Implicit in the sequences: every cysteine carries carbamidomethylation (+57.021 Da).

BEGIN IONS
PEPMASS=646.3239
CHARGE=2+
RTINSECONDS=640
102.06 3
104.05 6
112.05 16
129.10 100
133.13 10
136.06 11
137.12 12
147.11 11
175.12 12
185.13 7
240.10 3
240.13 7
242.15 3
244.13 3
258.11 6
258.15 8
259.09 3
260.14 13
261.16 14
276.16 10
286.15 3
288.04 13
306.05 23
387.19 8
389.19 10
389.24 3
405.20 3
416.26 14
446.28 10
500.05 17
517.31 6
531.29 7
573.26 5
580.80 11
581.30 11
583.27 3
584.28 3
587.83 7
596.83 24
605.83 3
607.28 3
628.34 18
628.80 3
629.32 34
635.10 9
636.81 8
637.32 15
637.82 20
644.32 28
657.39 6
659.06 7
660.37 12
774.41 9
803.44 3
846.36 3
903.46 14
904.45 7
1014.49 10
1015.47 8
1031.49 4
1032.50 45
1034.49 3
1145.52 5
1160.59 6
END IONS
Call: MKEEEQAGKNK
Estimated confidence: 0.99
Modifications: none; Mass error: +7.3 ppm; Matched intensity: 51%; From protein: RWD domain-containing protein 1 (RWDD1, Q9H446); Neutral mass: 1290.633 Da; Order not fixed by the main ion series: E5-Q6, G8-K9
Ion assignments: y1 147.11, y2 261.16, y4 446.28, y5 517.31, y7 774.41, y8 903.46, y9 1032.50, y10 1160.59, y10(2+) 580.80, b2 260.14, b3 389.19, b7 846.36, b9 1031.49, b10 1145.52, b10(2+) 573.26, y1-18 129.10, y2-17 244.13, y6-17 628.34, y9-18 1014.49, y9-17 1015.47, precursor-18(2+) 637.32, precursor-17(2+) 637.82, int. KEE 387.19, imm E 102.06, imm M 104.05, y10(2+) 13C 581.30

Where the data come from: The origin of the sample is Homo sapiens. Sample details: extract: whole proteome; method: triplex SILAC (light/medium/heavy), basic reversed-phase fractionation, Q Exactive; silac mix: light DMSO, medium lenalidomide 1 uM, heavy lenalidomide 10 uM; fraction: A. Protein digestion was performed with trypsin. Fragmented using HCD.